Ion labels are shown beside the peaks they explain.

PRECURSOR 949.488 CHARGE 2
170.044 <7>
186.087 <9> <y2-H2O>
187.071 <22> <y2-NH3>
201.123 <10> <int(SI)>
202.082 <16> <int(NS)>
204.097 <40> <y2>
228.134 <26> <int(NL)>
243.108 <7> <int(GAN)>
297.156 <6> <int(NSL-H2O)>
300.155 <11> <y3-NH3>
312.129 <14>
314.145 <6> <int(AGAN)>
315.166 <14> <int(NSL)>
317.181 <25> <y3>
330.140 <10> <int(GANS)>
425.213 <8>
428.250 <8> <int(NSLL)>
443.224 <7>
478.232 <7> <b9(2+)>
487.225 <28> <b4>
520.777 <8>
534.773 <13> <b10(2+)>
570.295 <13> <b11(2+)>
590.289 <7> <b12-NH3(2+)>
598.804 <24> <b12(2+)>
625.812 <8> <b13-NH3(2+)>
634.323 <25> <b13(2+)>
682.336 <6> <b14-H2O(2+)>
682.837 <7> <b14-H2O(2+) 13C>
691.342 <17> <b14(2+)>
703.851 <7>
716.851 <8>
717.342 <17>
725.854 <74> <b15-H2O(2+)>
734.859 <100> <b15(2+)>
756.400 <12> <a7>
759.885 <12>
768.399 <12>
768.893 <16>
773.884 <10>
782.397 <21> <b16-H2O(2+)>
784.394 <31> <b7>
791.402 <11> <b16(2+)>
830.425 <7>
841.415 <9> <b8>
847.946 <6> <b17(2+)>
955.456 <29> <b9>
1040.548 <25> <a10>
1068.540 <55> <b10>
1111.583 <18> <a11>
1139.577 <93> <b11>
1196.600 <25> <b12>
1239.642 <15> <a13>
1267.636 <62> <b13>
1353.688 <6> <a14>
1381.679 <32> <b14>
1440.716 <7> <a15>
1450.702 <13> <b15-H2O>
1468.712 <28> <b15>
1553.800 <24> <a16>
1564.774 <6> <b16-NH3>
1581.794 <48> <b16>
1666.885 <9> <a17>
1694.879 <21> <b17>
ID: TNDRPSIGNLAGANSLLNA
Match probability: 99%
Also possible: none close
Modifications: none
Monoisotopic mass: 1896.9654 Da
Backbone bonds with an ion: 12 of 18
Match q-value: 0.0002
Cleavage: one end was not made by the enzyme

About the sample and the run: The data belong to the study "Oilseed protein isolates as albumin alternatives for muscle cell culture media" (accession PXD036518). The sample: organism: Glycine max; material: soybean protein isolate; extract: alkaline extraction, acid precipitation, soluble at pH 7.2, ultrafiltration 3 kDa. Digestion: trypsin. Instrument: Orbitrap Exploris 480; fragmentation: HCD.